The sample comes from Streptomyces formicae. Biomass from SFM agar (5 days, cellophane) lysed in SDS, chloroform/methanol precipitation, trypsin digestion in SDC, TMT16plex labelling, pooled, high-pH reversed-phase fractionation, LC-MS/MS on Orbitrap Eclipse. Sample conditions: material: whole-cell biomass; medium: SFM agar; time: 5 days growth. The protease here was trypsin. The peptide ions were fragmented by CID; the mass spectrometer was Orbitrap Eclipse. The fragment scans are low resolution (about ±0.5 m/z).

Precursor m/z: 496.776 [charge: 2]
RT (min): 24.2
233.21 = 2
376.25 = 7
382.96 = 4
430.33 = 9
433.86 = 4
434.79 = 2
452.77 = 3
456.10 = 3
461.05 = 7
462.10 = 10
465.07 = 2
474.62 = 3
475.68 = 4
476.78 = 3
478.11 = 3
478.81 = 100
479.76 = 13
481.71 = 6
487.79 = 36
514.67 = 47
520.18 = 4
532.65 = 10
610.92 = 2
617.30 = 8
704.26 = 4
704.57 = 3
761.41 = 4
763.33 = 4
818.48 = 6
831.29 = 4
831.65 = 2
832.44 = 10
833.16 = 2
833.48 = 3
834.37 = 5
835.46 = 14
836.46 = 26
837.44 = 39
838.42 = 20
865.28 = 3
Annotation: y7+ (617.30), b3+ (520.18), b5+ (704.26), b6+ (761.41), b7+ (818.48), parent-H2O++ (487.79)
Plausible peptides:
  [+304.2071]-ASGPSGGR (prob. 0.90)
Theoretical neutral mass: 991.5371 Da
Explained intensity: 14%
Backbone bonds with an ion: 5 of 7
Protein: Transcriptional regulator, PadR family (KY5_5407c, A0A291QG53)
Residues: 130-137
Stretches of unproven order: S2-G3, P4-S5